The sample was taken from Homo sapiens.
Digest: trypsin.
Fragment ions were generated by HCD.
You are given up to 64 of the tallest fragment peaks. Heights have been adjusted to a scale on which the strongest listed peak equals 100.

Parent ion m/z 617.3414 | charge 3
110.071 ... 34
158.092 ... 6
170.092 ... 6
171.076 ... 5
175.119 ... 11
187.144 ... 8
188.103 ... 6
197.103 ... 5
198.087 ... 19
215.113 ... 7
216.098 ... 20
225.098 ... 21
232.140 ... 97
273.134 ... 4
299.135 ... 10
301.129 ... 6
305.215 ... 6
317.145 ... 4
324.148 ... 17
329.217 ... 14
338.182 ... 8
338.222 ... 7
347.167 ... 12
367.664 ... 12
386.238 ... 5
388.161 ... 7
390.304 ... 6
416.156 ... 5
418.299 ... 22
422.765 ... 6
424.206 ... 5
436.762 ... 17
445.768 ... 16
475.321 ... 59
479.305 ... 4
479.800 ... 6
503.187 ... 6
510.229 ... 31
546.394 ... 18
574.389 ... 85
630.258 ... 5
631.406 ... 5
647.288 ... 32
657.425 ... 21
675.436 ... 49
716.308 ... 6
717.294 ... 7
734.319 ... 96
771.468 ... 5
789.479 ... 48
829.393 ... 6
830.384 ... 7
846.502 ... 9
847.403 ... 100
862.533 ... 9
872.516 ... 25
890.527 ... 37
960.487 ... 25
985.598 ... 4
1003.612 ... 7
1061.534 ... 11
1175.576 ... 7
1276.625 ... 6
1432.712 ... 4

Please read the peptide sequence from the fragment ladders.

Precursor (3+) at m/z 617.3414: neutral mass 1849.002 Da.

We read the y series from the C-terminus, starting from water plus a proton (19.018):
y1 175.119: +156.101 = R
y2 232.140: +57.021 = G
y3 347.167: +115.027 = D
y4 510.229: +163.062 = Y
y5 647.288: +137.059 = H
y6 734.319: +87.031 = S
y7 847.403: +113.084 = L/I
y8 960.487: +113.084 = L/I
y9 1061.534: +101.047 = T
y10 1175.576: +114.042 = N
y11 1276.625: +101.049 = T
y ion 1432.712: +156.087 = a gap that may be R, or G + V (this step gives no order)
The gap from the last y ion to the whole peptide (MH+) is 417.30, which corresponds to L/I with the terminal +304.21

b series read N-terminus first; origin at a proton (1.007):
b1 418.299: +417.292 = L/I with the terminal +304.21
b2 475.321: +57.022 = G
b3 574.389: +99.068 = V
b4 675.436: +101.047 = T
b5 789.479: +114.043 = N
b6 890.527: +101.048 = T
b7 1003.612: +113.085 = L/I

(+304.21)-LGVTNTIISHYDGR, calculated mass 1849.002 Da, is the peptide that was matched. Telling L from I takes more than these masses.

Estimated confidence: firm, 99%
Fragment ions: 847.403 = y7, 232.140 = y2, 734.319 = y6, 574.389 = b3, 475.321 = b2, 675.436 = b4, 789.479 = b5, 890.527 = b6, 110.071 = imm H, 647.288 = y5, 510.229 = y4, 872.516 = b6-H2O, 960.487 = y8, 418.299 = b1, 657.425 = b4-H2O, 225.098 = int SH, 216.098 = int TN, 198.087 = int TN-H2O, 546.394 = a3, 324.148 = y5(2+), 367.664 = y6(2+), 347.167 = y3, 175.119 = y1, 1061.534 = y9, 299.135 = int TNT-H2O, 862.533 = a6, 338.182 = int ISH, 830.384 = y7-NH3, 215.113 = y2-NH3, 1003.612 = b7, 388.161 = int SHY, 717.294 = y6-NH3, 1175.576 = y10, 1276.625 = y11, 829.393 = y7-H2O, 503.187 = int SHYD, 716.308 = y6-H2O, 158.092 = y1-NH3, 305.215 = cleaved tag, 390.304 = a1, 301.129 = int HY, 188.103 = int TN-CO, 197.103 = int SH-CO, 771.468 = b5-H2O, 424.206 = y7(2+), 630.258 = y5-NH3, 416.156 = int HYD, 1432.712 = y13, 985.598 = b7-H2O, 317.145 = int TNT, 273.134 = int HY-CO